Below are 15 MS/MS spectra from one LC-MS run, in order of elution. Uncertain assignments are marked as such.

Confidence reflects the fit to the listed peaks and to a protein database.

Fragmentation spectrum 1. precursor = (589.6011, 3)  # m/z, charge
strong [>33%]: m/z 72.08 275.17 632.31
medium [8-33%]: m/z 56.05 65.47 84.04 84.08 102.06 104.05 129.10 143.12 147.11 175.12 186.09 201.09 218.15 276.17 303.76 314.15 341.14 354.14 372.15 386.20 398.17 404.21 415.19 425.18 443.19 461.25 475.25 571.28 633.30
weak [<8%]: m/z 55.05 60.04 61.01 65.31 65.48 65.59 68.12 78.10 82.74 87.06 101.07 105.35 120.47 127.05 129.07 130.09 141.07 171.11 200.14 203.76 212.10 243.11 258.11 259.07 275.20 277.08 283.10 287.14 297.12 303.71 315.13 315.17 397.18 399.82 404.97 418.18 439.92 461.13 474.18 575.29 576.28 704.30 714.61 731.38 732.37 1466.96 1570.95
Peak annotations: 72.08 [imm. V] | 84.04 [imm. E-18] | 84.08 [imm. K-17] | 87.06 [imm. N] | 101.07 [imm. Q] | 102.06 [imm. E] | 104.05 [imm. M] | 175.12 [y1] | 276.17 [y2] | 287.14 [int GQT] | 315.17 [b3] | 418.18 [b7^2] | 461.25 [y4] | 474.18 [b8-17^2] | 576.28 [y5] | 633.30 [y6] | 704.30 [b6] | 732.37 [y7]
Top candidate: KGEM[Oxidation]QNMEAVGN[Deamidated]GQTR
Est. probability: 80%
Could also be: KGEMQNM[Oxidation]EAVGN[Deamidated]GQTR (15%)
Same sequence; the site is what is uncertain.
Precursor neutral mass: 1765.781 Da

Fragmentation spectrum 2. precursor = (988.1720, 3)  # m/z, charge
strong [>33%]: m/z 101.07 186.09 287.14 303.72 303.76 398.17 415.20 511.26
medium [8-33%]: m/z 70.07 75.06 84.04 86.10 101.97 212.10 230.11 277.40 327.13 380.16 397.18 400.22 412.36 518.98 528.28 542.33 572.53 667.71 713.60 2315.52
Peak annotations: 70.07 [imm. P] | 84.04 [imm. Q-17] | 86.10 [imm. L/I] | 101.07 [a1] | 186.09 [int GQ] | 212.10 [b2-18] | 230.11 [b2] | 287.14 [b3] | 327.13 [int PND] | 397.18 [b4-18] | 398.17 [b4-17] | 400.22 [int TGQL] | 415.20 [b4] | 511.26 [b5-17] | 528.28 [b5] | 542.33 [y5]
Top candidate: QTGQLPNDAQQGQTAGN[Deamidated]GRPQAAKPGQIK picked at isotope +2
Est. probability: 35%
Could also be: QTGQLPN[Deamidated]DAQQGQTAGNGRPQAAKPGQIK picked at isotope +2 (10%); none of these (55%)
Precursor neutral mass: 2961.494 Da (M+2 peak)

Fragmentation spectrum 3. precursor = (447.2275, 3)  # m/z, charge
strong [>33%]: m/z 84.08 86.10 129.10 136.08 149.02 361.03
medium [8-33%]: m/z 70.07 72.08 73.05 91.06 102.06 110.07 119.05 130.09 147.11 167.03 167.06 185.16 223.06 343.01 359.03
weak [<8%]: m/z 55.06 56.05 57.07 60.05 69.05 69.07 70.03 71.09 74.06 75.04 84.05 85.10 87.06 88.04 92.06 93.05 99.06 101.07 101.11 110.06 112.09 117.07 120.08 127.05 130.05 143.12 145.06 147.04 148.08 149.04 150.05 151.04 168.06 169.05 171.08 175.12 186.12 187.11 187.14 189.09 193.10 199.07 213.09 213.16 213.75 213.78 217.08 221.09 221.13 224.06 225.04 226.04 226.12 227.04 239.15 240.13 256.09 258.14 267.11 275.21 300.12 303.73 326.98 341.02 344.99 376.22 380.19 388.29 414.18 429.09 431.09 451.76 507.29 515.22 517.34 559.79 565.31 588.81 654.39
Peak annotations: 60.05 [imm. S] | 74.06 [y1^2] | 84.05 [imm. E-18] | 84.08 [imm. K-17] | 86.10 [imm. L/I] | 101.11 [imm. K] | 102.06 [imm. E] | 110.07 [imm. H] | 120.08 [imm. F] | 129.10 [y1-18] | 130.09 [y1-17] | 136.08 [imm. Y] | 147.11 [y1] | 193.10 [a2] | 221.09 [b2] | 275.21 [y2] | 380.19 [int HEL] | 388.29 [y3] | 414.18 [int FHE] | 451.76 [y7^2] | 515.22 [int ETFH] | 517.34 [y4] | 559.79 [y9^2] | 654.39 [y5]
Top candidate: YGSETFHELKK picked at isotope +1
Est. probability: 70%
Could also be: none of these (30%)
Precursor neutral mass: 1338.661 Da (M+1 peak)

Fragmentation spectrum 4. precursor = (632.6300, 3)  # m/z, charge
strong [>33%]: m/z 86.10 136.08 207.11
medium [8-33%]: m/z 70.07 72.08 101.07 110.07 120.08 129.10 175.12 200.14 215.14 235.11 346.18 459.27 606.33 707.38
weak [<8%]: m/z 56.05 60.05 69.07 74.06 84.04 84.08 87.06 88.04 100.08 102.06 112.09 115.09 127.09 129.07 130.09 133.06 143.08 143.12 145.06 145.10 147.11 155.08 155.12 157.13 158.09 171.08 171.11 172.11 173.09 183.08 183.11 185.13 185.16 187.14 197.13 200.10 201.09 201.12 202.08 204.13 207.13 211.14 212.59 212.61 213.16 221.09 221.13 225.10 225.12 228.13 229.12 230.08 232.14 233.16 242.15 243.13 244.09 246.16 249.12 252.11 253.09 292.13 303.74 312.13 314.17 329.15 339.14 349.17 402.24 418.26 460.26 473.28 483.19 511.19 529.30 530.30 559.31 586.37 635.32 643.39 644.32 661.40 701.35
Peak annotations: 60.05 [imm. S] | 74.06 [imm. T] | 84.04 [imm. E-18] | 86.10 [imm. L/I] | 87.06 [imm. N] | 102.06 [imm. E] | 110.07 [imm. H] | 112.09 [imm. R-17] | 120.08 [imm. F] | 136.08 [imm. Y] | 145.06 [int GS] | 158.09 [y1-17] | 175.12 [y1] | 187.14 [int LT-28] | 197.13 [int LT-18] | 200.14 [int IN-28] | 202.08 [int SN] | 207.11 [a2] | 215.14 [int LT] | 221.09 [int YG] | 221.13 [int TF-28] | 225.10 [int HS] | 225.12 [int EL-18] | 228.13 [int IN] | 230.08 [int N[Deamidated]N] | 232.14 [y2] | 235.11 [b2] | 243.13 [int EL] | 244.09 [int NE] | 249.12 [int TF] | 252.11 [int NH] | 292.13 [b3] | 339.14 [int NHS] | 346.18 [y3] | 459.27 [y4] | 606.33 [y5] | 635.32 [y11-18^2] | 644.32 [y11^2] | 701.35 [y12^2] | 707.38 [y6]
Top candidate: AYGSN[Deamidated]NHSNELTFINGR picked at isotope +1
Est. probability: 70%
Could also be: AYGSNN[Deamidated]HSNELTFINGR picked at isotope +1 (10%); none of these (20%)
Precursor neutral mass: 1894.868 Da (M+1 peak)

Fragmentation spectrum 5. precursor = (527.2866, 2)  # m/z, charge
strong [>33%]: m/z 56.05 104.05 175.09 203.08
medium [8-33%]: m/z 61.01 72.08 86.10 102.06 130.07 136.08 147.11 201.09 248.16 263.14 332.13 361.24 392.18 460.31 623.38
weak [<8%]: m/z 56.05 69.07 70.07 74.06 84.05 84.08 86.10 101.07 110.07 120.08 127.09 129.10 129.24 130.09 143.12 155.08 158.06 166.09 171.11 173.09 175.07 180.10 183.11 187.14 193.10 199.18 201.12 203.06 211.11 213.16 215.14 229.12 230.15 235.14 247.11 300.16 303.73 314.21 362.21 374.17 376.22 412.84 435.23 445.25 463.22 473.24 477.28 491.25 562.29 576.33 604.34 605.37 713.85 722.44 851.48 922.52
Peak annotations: 72.08 [imm. V] | 74.06 [imm. T] | 84.05 [imm. E-18] | 84.08 [imm. K-17] | 86.10 [imm. L/I] | 102.06 [imm. E] | 104.05 [imm. M] | 129.10 [y1-18] | 130.09 [y1-17] | 136.08 [imm. Y] | 147.11 [y1] | 173.09 [int AE-28] | 175.09 [a2] | 187.14 [int LT-28] | 201.09 [int AE] | 201.12 [int EV-28] | 203.08 [b2] | 211.11 [int EV-18] | 213.16 [int VL] | 215.14 [int LT] | 229.12 [int EV] | 230.15 [y2-18] | 235.14 [int VY-28] | 248.16 [y2] | 263.14 [int VY] | 300.16 [int AEV] | 314.21 [int VLT] | 332.13 [b3] | 361.24 [y3] | 362.21 [int VYV] | 374.17 [int EVY-18] | 376.22 [int YVL] | 392.18 [int EVY] | 460.31 [y4] | 491.25 [int EVYV] | 605.37 [y5-18] | 623.38 [y5] | 722.44 [y6] | 851.48 [y7] | 922.52 [y8]
Top candidate: MAEVYVLTK
Est. probability: 99%
Precursor neutral mass: 1052.559 Da
Residues whose order the peaks leave open: none

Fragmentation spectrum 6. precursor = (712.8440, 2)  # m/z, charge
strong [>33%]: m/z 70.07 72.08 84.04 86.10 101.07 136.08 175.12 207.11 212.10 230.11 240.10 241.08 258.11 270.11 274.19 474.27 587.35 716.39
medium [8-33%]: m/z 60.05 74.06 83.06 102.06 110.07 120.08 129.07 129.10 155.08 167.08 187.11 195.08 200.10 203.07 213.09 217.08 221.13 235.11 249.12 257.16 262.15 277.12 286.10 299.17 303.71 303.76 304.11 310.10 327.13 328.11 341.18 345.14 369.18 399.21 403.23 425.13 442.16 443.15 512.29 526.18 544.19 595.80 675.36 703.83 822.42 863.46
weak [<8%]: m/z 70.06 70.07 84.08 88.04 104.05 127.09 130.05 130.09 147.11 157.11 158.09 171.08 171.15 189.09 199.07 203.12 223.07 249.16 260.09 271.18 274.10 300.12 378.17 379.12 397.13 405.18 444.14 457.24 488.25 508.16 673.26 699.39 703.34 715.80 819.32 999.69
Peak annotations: 60.05 [imm. S] | 72.08 [imm. V] | 74.06 [imm. T] | 84.04 [imm. E-18] | 86.10 [imm. L/I] | 88.04 [imm. D] | 101.07 [a1] | 102.06 [imm. E] | 120.08 [imm. F] | 157.11 [y1-18] | 158.09 [y1-17] | 175.12 [y1] | 189.09 [int ES-28] | 199.07 [int ES-18] | 203.07 [int SD] | 217.08 [int ES] | 221.13 [int TF-28] | 230.11 [a2] | 240.10 [b2-18] | 241.08 [b2-17] | 249.12 [int TF] | 257.16 [y2-17] | 258.11 [b2] | 274.19 [y2] | 277.12 [int FE] | 286.10 [int SDT-18] | 304.11 [int SDT] | 327.13 [b3-18] | 328.11 [b3-17] | 345.14 [b3] | 378.17 [int TFE] | 403.23 [y3] | 442.16 [b4-18] | 457.24 [y4-17] | 474.27 [y4] | 544.19 [b5-17] | 587.35 [y5] | 703.34 [p-18^2] | 703.83 [p-17^2] | 716.39 [y6] | 819.32 [b7-18] | 863.46 [y7]
Top candidate: QESDTFELAEVR picked at isotope +1
Est. probability: 99%
Precursor neutral mass: 1423.673 Da (M+1 peak)
Residues whose order the peaks leave open: Q1-E2, D4-T5

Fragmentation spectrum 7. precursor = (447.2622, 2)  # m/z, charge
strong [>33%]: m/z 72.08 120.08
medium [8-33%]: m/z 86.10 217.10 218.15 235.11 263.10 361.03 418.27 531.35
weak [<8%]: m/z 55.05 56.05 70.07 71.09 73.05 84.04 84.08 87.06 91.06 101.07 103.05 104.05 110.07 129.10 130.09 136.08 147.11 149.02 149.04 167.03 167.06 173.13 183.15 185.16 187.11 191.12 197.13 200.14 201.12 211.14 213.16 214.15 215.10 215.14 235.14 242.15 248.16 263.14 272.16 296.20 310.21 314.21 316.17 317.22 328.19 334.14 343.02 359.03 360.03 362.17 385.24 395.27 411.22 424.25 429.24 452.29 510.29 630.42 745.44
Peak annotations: 72.08 [imm. V] | 84.08 [imm. K-17] | 86.10 [imm. L/I] | 120.08 [imm. F] | 129.10 [y1-18] | 130.09 [y1-17] | 147.11 [y1] | 185.16 [int VL-28] | 187.11 [int DV-28] | 197.13 [int LT-18] | 200.14 [y2-18] | 201.12 [y2-17] | 213.16 [int VL] | 215.10 [int DV] | 215.14 [int LT] | 218.15 [y2] | 235.11 [a2] | 263.10 [b2] | 272.16 [int TVA] | 296.20 [int VLT-18] | 314.21 [int VLT] | 317.22 [y3] | 328.19 [int DVL] | 362.17 [b3] | 385.24 [int LTVA] | 418.27 [y4] | 429.24 [int DVLT] | 531.35 [y5] | 630.42 [y6] | 745.44 [y7]
Top candidate: FDVLTVAK picked at isotope +1
Est. probability: 99%
Precursor neutral mass: 892.510 Da (M+1 peak)
Residues whose order the peaks leave open: none

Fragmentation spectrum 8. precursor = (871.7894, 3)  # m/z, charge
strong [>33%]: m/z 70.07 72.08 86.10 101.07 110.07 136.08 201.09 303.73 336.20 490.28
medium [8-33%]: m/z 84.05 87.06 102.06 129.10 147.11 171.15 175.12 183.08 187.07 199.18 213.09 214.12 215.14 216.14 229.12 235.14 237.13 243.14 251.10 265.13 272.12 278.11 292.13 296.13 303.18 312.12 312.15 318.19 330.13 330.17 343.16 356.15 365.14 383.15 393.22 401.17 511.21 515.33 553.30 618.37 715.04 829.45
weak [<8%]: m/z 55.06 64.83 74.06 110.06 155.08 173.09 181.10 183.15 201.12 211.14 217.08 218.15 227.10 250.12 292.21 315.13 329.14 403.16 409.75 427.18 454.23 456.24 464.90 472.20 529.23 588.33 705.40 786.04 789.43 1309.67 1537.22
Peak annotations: 70.07 [imm. P] | 72.08 [imm. V] | 74.06 [imm. T] | 84.05 [imm. Q-17] | 86.10 [imm. L/I] | 87.06 [imm. N] | 101.07 [imm. Q] | 110.07 [imm. H] | 136.08 [imm. Y] | 171.15 [a2] | 175.12 [y1] | 201.12 [int LS] | 213.09 [int PD] | 214.12 [int VN] | 217.08 [int TD] | 229.12 [int DL] | 237.13 [int VH] | 250.12 [int NY-28] | 278.11 [int NY] | 292.13 [int YQ] | 312.15 [int TDI-18] | 318.19 [b3-18] | 330.17 [int TDI] | 336.20 [b3] | 393.22 [y3] | 409.75 [y7^2] | 454.23 [int PDLQ] | 456.24 [int DLQV] | 490.28 [y4] | 553.30 [int PDLQV] | 618.37 [y5] | 705.40 [y6] | 789.43 [b7]
Top candidate: VVHPDLQVNYQGTDIDLSKPFAR picked at isotope +1
Est. probability: 90%
Precursor neutral mass: 2612.346 Da (M+1 peak)
Residues whose order the peaks leave open: V1-H3, P4-Q7, V8-D16, F21-A22

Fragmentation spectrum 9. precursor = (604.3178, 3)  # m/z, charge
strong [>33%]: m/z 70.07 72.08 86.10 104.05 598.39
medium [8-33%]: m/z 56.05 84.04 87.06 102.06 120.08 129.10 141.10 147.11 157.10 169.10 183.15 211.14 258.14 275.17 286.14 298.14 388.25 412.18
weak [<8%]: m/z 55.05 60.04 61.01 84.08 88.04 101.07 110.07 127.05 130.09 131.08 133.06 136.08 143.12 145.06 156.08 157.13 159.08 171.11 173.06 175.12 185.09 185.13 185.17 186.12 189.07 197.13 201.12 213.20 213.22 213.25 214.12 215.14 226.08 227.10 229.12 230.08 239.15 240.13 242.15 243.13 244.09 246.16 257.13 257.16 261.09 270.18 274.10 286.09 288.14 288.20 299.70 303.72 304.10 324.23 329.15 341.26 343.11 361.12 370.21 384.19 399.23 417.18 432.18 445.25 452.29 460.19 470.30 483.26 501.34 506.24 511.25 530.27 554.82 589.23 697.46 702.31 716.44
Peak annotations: 70.07 [imm. P] | 72.08 [imm. V] | 84.04 [imm. E-18] | 84.08 [imm. K-17] | 86.10 [imm. L/I] | 87.06 [imm. N] | 88.04 [imm. D] | 101.07 [imm. Q] | 102.06 [imm. E] | 104.05 [imm. M] | 129.10 [y1-18] | 130.09 [y1-17] | 141.10 [int PA-28] | 145.06 [a2] | 147.11 [y1] | 157.10 [int GV] | 169.10 [int PA] | 173.06 [b2] | 183.15 [int IP-28] | 186.12 [int NV-28] | 189.07 [int MG] | 197.13 [int VP] | 201.12 [int VE-28] | 211.14 [int IP] | 214.12 [int NV] | 215.14 [int EI-28] | 226.08 [int EN-18] | 229.12 [int VE] | 242.15 [int IQ] | 243.13 [int EI] | 244.09 [int EN] | 257.16 [y2-18] | 258.14 [y2-17] | 275.17 [y2] | 286.09 [b3-18] | 286.14 [int GVE] | 288.14 [int MGV] | 298.14 [int PAE] | 299.70 [y5^2] | 304.10 [b3] | 324.23 [int PLI] | 343.11 [b4-18] | 361.12 [b4] | 388.25 [y3] | 399.23 [int GVEI] | 412.18 [int PAEN] | 417.18 [int MGVE] | 452.29 [int PLIQ] | 460.19 [b5] | 501.34 [y4] | 511.25 [int PAENV] | 554.82 [y10^2] | 589.23 [b6] | 598.39 [y5] | 697.46 [y6] | 702.31 [b7]
Top candidate: GDMGVEIPAENVPLIQK picked at isotope +1
Est. probability: 98%
Precursor neutral mass: 1809.932 Da (M+1 peak)
Residues whose order the peaks leave open: G1-D2, P8-N11

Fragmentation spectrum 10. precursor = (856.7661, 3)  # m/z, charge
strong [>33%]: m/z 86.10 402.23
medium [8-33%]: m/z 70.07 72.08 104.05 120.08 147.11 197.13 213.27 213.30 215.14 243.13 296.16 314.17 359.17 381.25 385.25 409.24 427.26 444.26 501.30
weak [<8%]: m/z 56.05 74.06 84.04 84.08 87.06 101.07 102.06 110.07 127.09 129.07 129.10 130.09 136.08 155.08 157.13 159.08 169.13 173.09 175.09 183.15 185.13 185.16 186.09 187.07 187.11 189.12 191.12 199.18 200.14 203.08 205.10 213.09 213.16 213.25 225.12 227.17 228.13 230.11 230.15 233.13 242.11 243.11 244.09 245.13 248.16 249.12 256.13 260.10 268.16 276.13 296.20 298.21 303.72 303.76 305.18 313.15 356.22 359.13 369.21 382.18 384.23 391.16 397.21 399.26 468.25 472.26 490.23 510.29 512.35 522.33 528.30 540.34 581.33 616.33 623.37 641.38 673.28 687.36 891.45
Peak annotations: 70.07 [imm. P] | 72.08 [imm. V] | 74.06 [y1^2] | 84.04 [imm. E-18] | 84.08 [imm. K-17] | 86.10 [imm. L/I] | 101.07 [int AG-28] | 102.06 [a1] | 104.05 [imm. M] | 120.08 [imm. F] | 127.09 [int PG-28] | 129.07 [int AG] | 129.10 [y1-18] | 130.09 [y1-17] | 147.11 [y1] | 155.08 [int PG] | 157.13 [int IA-28] | 159.08 [int TG] | 169.13 [int VP-28] | 173.09 [int TA] | 175.09 [int AM-28] | 185.13 [int IA] | 187.07 [int AD] | 197.13 [int VP] | 199.18 [int IL-28] | 203.08 [int AM] | 205.10 [int GF] | 215.14 [a2] | 225.12 [b2-18] | 227.17 [int IL] | 230.11 [int GTA] | 230.15 [y2-18] | 243.13 [b2] | 248.16 [y2] | 256.13 [int PGT] | 260.10 [int MAG] | 276.13 [int AGF] | 296.16 [b3-18] | 298.21 [int IAI] | 305.18 [y3] | 314.17 [b3] | 384.23 [y4-18] | 402.23 [y4] | 409.24 [b4-18] | 427.26 [b4] | 501.30 [y5] | 522.33 [b5-18] | 540.34 [b5] | 616.33 [y6] | 623.37 [b6-18] | 641.38 [b6] | 687.36 [y7] | 891.45 [y9]
Top candidate: EIAILTATSGDTGTAAMAGFADVPGTK picked at isotope +2
Est. probability: 99%
Precursor neutral mass: 2567.276 Da (M+2 peak)
Residues whose order the peaks leave open: E1-I2, A7-A18, G19-F20

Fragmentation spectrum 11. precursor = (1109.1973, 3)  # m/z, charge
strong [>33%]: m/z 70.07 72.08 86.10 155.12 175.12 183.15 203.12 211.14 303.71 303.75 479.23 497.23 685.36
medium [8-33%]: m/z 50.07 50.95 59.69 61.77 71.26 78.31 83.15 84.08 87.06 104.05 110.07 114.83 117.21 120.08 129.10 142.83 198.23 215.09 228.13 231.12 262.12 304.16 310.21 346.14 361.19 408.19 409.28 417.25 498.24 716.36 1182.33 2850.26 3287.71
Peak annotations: 70.07 [imm. P] | 72.08 [imm. V] | 86.10 [imm. L/I] | 87.06 [imm. N] | 104.05 [imm. M] | 120.08 [imm. F] | 175.12 [y1] | 203.12 [a2] | 231.12 [b2] | 304.16 [y2] | 310.21 [int PLV] | 346.14 [b3] | 409.28 [int PLVV] | 417.25 [y3] | 685.36 [y6]
Top candidate: VMDSTASSLSMENNM[Oxidation]PLVVFNLNQPGNIER picked at isotope +2
Est. probability: 35%
Could also be: VMDSTASSLSM[Oxidation]ENNMPLVVFNLNQPGNIER picked at isotope +2 (25%); none of these (40%)
Same sequence; the site is what is uncertain.
Precursor neutral mass: 3324.570 Da (M+2 peak)

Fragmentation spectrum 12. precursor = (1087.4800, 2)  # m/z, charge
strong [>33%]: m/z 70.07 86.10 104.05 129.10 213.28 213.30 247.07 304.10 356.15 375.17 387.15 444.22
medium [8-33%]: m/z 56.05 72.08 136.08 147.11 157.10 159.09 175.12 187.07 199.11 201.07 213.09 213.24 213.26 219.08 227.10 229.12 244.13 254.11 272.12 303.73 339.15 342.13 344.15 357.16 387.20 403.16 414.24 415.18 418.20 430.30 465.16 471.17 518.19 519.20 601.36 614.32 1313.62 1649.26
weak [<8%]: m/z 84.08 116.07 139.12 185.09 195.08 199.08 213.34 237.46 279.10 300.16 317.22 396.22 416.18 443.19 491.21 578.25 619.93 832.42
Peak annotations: 70.07 [imm. P] | 72.08 [imm. V] | 86.10 [imm. L/I] | 104.05 [imm. M] | 136.08 [imm. Y] | 175.12 [y1] | 219.08 [a2] | 247.07 [b2] | 272.12 [int DGV] | 304.10 [b3] | 342.13 [int DPE] | 356.15 [int PEE] | 375.17 [a4] | 387.15 [int DGVD] | 387.20 [y3] | 403.16 [b4] | 444.22 [y4] | 471.17 [int DPEE] | 518.19 [b5] | 614.32 [y6]
Top candidate: MDGVDPEEYSAFAFGLGPDR picked at isotope +1
Est. probability: 85%
Could also be: none of these (15%)
Precursor neutral mass: 2172.945 Da (M+1 peak)
Residues whose order the peaks leave open: M1-D2, P6-F14, G15-L16, P18-D19

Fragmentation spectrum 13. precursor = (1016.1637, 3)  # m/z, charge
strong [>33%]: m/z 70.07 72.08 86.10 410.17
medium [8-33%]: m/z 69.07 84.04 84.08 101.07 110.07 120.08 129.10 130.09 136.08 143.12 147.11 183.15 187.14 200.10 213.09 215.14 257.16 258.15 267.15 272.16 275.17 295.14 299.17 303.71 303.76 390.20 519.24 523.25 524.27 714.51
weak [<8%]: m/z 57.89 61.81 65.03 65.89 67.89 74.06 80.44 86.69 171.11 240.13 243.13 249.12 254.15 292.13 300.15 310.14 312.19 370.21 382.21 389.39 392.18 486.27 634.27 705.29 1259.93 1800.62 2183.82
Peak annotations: 72.08 [imm. V] | 74.06 [y1^2] | 84.04 [imm. E-18] | 84.08 [imm. K-17] | 86.10 [imm. L/I] | 101.07 [imm. Q] | 120.08 [imm. F] | 129.10 [y1-18] | 130.09 [y1-17] | 136.08 [imm. Y] | 143.12 [int GI-28] | 147.11 [y1] | 171.11 [int GI] | 187.14 [int TI-28] | 200.10 [int QA] | 215.14 [int TI] | 254.15 [int AVT-18] | 257.16 [y2-18] | 258.15 [y2-17] | 267.15 [a2] | 272.16 [int AVT] | 275.17 [y2] | 292.13 [int YQ] | 295.14 [b2] | 299.17 [int QGI] | 390.20 [y3] | 392.18 [int DLY] | 410.17 [b3] | 519.24 [y4] | 523.25 [b4] | 634.27 [y5]
Top candidate: FFDLYQQSQGIQAVTITTAVEADEDQK picked at isotope +1
Est. probability: 90%
Precursor neutral mass: 3045.469 Da (M+1 peak)
Residues whose order the peaks leave open: Y5-A22

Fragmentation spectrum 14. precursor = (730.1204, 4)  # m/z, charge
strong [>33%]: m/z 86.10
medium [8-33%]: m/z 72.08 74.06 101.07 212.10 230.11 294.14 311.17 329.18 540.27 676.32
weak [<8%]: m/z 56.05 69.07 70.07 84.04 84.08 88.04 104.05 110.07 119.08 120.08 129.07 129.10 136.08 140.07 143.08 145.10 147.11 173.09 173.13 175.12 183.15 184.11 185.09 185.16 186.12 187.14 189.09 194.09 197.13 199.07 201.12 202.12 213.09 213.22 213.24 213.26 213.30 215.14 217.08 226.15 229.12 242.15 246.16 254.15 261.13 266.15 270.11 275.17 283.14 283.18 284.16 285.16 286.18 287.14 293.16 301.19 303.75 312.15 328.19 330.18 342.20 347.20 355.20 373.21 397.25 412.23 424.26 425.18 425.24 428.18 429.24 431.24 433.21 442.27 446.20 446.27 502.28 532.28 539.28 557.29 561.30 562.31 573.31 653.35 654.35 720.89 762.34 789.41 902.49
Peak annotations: 72.08 [imm. V] | 74.06 [y1^2] | 84.04 [imm. E-18] | 84.08 [imm. K-17] | 86.10 [imm. L/I] | 88.04 [imm. D] | 101.07 [imm. Q] | 104.05 [imm. M] | 110.07 [imm. H] | 129.10 [y1-18] | 145.10 [a2] | 147.11 [y1] | 173.09 [b2] | 201.12 [y2-17] | 212.10 [int TAG-18] | 230.11 [int TAG] | 275.17 [y3] | 286.18 [b3] | 287.14 [int TQG] | 342.20 [int VLE] | 373.21 [int GTIT] | 412.23 [y4] | 425.24 [y8-17^2] | 433.21 [b4] | 532.28 [b5] | 654.35 [y6] | 762.34 [b7]
Top candidate: TAIM[Oxidation]VDDMIDTAGTITQGAQLVLEHGAK picked at isotope +2
Est. probability: 50%
Could also be: none of these (50%)
Precursor neutral mass: 2916.452 Da (M+2 peak)

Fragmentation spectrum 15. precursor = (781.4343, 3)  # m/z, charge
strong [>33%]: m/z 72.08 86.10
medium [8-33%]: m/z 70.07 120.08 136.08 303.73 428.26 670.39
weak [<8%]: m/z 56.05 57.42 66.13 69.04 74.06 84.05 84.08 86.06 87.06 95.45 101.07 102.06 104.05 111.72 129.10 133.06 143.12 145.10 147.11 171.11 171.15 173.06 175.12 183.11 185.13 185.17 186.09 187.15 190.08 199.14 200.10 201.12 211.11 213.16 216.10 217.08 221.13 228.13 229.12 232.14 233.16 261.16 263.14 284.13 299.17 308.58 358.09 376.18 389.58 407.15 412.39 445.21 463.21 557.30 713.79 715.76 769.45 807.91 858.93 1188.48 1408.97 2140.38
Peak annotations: 70.07 [imm. P] | 72.08 [imm. V] | 74.06 [imm. T] | 84.05 [imm. E-18] | 86.10 [imm. L/I] | 87.06 [imm. N] | 102.06 [imm. E] | 120.08 [imm. F] | 143.12 [int GL-28] | 171.11 [int GL] | 171.15 [int VV-28] | 175.12 [y1] | 183.11 [int SI-18] | 185.13 [int LA] | 185.17 [int LV-28] | 186.09 [int AGG] | 199.14 [int VV] | 201.12 [int SI] | 213.16 [int LV] | 216.10 [int TN] | 228.13 [int NL] | 232.14 [y2] | 233.16 [a2] | 261.16 [b2] | 299.17 [int NLA] | 376.18 [b3] | 428.26 [y4] | 445.21 [b4-18] | 463.21 [b4] | 557.30 [y5] | 670.39 [y6] | 769.45 [y7]
Top candidate: LFDSIEAATNLAGGLVVLEPVGR picked at isotope +1
Est. probability: 90%
Precursor neutral mass: 2341.281 Da (M+1 peak)
Residues whose order the peaks leave open: L1-F2, I5-V16, P20-V21

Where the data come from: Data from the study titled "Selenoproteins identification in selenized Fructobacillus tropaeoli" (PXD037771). organism=Fructobacillus tropaeoli. Conditions of this sample: strain: CRL 2034; material: cell-free extract; medium: MRSf; time: 24 h growth; extract: size-exclusion chromatography selenium peak fraction, trypsin digest. Proteins were subjected to digestion with trypsin. The spectra come from Q Exactive HF, and fragmentation was by HCD.